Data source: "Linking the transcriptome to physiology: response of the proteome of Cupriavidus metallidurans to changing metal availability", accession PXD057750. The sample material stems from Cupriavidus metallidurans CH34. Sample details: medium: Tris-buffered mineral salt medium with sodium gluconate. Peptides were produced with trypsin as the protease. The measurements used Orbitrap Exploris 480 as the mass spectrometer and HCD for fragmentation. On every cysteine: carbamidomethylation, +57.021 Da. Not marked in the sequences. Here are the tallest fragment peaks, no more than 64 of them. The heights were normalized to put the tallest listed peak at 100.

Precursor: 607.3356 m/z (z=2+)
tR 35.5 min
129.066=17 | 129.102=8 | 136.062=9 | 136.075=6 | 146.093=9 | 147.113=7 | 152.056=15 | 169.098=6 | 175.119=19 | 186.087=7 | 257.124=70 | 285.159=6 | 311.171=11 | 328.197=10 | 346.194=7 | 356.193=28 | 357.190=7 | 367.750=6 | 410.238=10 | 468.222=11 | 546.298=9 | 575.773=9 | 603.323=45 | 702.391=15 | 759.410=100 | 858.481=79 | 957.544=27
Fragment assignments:
b2	129.066
y1	175.119
int. GQ	186.087
b3	257.124
a4	328.197
b4	356.193
y6	546.298
y7	603.323
y8	702.391
y9	759.410
y10	858.481
y11	957.544
Plausible peptides:
1. AGQVVGVGGTGGVR (0.99)
PTMs: none
Calculated mass: 1212.6575 Da
Error: -0.7 ppm
Explained intensity: 77%
Cleavages seen: 8 of 13
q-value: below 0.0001
Protein match: RNA-binding protein (ybcJ, Q1LQ73)
Measured neutral mass: 1212.657 Da
Order taken from the database: A1-G2, G9-V13